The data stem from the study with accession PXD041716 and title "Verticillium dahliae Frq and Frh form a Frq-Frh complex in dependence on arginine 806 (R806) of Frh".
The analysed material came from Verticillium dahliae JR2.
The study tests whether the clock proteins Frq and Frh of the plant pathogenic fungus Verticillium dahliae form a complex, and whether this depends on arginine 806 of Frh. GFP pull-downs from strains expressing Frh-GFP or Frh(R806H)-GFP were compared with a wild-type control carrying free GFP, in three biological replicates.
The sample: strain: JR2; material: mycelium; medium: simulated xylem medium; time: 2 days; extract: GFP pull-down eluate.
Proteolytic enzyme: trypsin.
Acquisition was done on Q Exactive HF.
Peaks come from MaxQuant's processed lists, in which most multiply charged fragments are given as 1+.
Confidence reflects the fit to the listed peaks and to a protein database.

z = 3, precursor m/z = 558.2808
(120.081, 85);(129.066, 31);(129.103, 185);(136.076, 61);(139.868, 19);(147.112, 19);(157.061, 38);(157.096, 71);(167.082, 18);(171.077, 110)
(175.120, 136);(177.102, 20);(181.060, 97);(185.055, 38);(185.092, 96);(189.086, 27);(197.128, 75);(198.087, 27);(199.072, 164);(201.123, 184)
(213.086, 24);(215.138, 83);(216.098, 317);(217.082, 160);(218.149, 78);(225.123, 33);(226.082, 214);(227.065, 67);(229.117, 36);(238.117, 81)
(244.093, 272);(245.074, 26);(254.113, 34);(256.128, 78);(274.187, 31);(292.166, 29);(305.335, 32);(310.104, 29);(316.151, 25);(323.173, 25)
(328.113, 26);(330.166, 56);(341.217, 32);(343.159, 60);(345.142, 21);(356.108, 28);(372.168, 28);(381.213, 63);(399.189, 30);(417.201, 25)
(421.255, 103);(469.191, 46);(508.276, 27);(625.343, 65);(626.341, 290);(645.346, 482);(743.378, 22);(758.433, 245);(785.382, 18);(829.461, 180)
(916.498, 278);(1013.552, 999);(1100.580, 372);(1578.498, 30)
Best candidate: NETDLSPSAISHFVR
Estimated confidence: 0.99
Mods: none; Share of listed intensity explained: 74%; Bond coverage: 11 of 14; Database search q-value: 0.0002; Precursor neutral mass: 1671.821 Da; Residues the ladder does not order: N1-E2, D4-L5, S11-H12
Annotation:
1013.552  y9
645.346  y5
1100.580  y10
216.098  a2
916.498  y8
244.093  b2
758.433  y6
226.082  b2-H2O
201.123  internal LS
829.461  y7
199.072  internal TD-H2O
217.082  internal TD
175.120  y1
421.255  y3
185.092  internal SP
120.081  Imm-F
238.117  internal PSA-H2O
256.128  internal PSA
157.096  internal SP-CO
227.065  b2-NH3
343.159  internal SPSA
330.166  internal TDL
229.117  internal DL
274.187  y2
372.168  internal SHF
189.086  internal TD-CO
328.113  b3-NH3
323.173  y5 2+
417.201  internal TDLS
316.151  internal DLS
345.142  b3
167.082  internal SP-H2O